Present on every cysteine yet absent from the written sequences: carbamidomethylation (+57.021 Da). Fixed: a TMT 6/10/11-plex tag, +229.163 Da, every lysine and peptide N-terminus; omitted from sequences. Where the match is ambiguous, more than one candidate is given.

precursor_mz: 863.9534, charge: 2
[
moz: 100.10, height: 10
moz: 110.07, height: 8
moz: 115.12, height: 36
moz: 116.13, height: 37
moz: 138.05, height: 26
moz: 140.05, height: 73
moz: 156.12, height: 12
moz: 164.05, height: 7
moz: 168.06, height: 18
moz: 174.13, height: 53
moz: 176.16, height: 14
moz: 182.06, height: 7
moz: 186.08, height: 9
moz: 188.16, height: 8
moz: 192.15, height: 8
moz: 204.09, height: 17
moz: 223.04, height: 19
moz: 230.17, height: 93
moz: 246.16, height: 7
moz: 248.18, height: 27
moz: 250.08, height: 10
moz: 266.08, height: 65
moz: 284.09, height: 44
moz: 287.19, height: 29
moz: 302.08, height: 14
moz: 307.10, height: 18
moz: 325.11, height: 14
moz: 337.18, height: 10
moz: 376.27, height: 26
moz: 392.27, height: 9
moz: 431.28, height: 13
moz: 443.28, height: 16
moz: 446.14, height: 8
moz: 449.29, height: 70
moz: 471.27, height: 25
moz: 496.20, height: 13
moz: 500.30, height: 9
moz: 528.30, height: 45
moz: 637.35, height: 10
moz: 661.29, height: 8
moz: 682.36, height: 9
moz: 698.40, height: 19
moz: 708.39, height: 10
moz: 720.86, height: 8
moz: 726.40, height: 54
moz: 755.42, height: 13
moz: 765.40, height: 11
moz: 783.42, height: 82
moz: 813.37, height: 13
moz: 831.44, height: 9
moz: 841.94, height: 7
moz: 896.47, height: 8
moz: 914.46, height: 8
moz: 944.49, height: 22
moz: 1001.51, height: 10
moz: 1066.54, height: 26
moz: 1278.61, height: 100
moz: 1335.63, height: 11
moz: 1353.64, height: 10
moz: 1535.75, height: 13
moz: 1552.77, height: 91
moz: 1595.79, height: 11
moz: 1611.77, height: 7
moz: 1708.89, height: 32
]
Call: unknown

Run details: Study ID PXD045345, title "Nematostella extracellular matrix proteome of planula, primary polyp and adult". The sample analysed here came from Nematostella vectensis. Sample details: material: decellularized mesoglea (extracellular matrix). The enzyme used for digestion was trypsin. For these measurements the instrument was Q Exactive.